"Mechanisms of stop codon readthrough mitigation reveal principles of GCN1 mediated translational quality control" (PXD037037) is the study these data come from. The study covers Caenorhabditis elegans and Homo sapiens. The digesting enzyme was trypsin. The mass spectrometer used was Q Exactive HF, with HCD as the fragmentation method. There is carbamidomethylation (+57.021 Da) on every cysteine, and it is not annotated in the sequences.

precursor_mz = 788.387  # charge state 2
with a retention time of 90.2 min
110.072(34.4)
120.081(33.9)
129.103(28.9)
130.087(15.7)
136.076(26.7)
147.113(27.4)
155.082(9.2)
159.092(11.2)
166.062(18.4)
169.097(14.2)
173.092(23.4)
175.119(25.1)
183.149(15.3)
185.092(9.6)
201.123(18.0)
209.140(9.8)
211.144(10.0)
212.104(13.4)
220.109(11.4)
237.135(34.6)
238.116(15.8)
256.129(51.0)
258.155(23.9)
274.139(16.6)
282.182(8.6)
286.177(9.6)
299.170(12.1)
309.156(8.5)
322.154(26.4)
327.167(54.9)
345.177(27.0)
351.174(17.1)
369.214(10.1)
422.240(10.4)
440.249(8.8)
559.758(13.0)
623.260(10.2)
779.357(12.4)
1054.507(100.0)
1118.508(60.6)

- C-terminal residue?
  Arginine, R.

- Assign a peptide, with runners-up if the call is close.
  - ATTALPNQGVWDM(ox)R	very high

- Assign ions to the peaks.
    1054.507 y9-CH4SO
  1118.508 y9
  327.167 b4-H2O
  256.129 b3-H2O
  345.177 b4
  322.154 y2
  175.119 y1
  258.155 y2-CH4SO
  173.092 b2
  274.139 b3
  559.758 y9++
  779.357 y6
  159.092 W immonium
  623.260 y4
  286.177 int TAL
  155.082 b2-H2O
  440.249 b5-H2O
  282.182 int ALP

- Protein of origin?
  Protein argonaute-1 (alg-2, O16720, Caenorhabditis elegans), residues 474 to 487.

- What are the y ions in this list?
  y1, y2, y4, y6 and y9.

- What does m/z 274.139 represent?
  At m/z 274.139 the ion is b3, which denotes the first 3 residues (ATT), charge 1+.